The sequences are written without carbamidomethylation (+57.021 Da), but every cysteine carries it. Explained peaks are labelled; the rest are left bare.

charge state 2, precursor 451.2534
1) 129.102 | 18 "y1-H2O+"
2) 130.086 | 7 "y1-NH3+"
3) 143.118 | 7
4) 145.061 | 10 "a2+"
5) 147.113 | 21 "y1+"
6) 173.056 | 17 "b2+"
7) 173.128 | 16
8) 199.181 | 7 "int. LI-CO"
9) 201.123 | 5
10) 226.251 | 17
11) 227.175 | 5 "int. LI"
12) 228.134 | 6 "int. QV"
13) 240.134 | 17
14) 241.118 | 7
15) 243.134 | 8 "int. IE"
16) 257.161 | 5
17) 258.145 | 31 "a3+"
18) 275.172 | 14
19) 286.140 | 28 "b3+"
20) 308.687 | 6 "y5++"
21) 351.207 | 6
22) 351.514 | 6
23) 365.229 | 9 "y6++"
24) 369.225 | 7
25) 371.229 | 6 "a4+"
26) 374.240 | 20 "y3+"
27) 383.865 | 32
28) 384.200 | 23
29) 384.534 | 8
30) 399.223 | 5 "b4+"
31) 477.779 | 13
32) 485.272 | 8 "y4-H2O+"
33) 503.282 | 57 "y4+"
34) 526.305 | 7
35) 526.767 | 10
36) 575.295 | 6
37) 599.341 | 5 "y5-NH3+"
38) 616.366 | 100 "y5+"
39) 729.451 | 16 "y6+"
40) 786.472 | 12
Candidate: GDLIEQVK
Confidence in the match: 0.80
Not ruled out: GDLIEVQK 0.15
The order of two neighbouring residues is in doubt.

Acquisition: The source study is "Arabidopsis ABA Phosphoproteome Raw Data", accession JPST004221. This one is from Arabidopsis thaliana. Sample conditions: strain: Col-0; genotype: wild type; material: root; treatment: abscisic acid (ABA); dose: 50 µM; time: 0 min; extract: phosphopeptide enrichment (HAMMOC). enzyme=trypsin. MS/MS on Q Exactive, fragmentation by HCD.